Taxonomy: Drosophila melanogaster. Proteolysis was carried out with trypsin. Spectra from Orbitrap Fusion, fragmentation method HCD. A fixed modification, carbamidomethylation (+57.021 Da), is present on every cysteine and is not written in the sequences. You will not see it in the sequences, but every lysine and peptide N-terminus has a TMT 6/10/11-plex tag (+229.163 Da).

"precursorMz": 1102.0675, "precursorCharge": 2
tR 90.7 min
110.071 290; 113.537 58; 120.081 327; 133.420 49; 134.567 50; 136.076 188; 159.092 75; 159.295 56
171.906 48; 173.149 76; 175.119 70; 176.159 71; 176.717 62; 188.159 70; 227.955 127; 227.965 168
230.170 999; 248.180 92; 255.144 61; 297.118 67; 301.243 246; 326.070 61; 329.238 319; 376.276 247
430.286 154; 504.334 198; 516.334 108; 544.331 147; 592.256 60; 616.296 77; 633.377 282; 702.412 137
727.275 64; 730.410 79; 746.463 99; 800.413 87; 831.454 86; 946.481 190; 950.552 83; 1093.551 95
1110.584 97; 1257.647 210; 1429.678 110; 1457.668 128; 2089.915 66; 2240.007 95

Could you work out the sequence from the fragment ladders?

Precursor at m/z 1102.0675 and 2+, hence neutral mass 2202.120 Da.

The y ladder begins at 19.018 (water plus a proton) and is read from the C-terminus:
y1 376.276: +357.258 = K(+229.16)
y2 504.334: +128.058 = Q
y3 633.377: +129.043 = E
y4 746.463: +113.086 = L/I
y6 950.552: +204.089 = a gap that could be F + G
y7 1110.584: +160.032 = C(+57.02)
y8 1257.647: +147.063 = F
Mass difference, last y ion to MH+: 945.48 = unidentified residues

Take a proton (1.007) as the start and read the b series from the N-terminus:
b1 329.238: +328.231 = V with the terminal +229.16
b2 430.286: +101.048 = T
b3 544.331: +114.045 = N
b4 730.410: +186.079 = W
b5 831.454: +101.044 = T
b6 946.481: +115.027 = D
b7 1093.551: +147.070 = F
b? 1457.668: +364.117 = unidentified residues

Combined: VTNWTDFC[204.089]LEQK. These steps give only the mass of each gap. I and L are not distinguished.

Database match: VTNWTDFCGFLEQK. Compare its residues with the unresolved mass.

204.089 Da is GF, whose residues add up to 204.090.
The peptide's calculated mass is 2202.119 Da.

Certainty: firm
Peaks accounted for: 376.28 y1, 504.33 y2, 633.38 y3, 746.46 y4, 950.55 y6, 1110.58 y7, 1257.65 y8, 329.24 b1, 430.29 b2, 544.33 b3, 730.41 b4, 831.45 b5, 946.48 b6, 1093.55 b7, 1457.67 b10, 301.24 a1, 516.33 a3, 702.41 a4, 1429.68 a10, 120.08 Imm-F, 159.09 Imm-W, 230.17 whole tag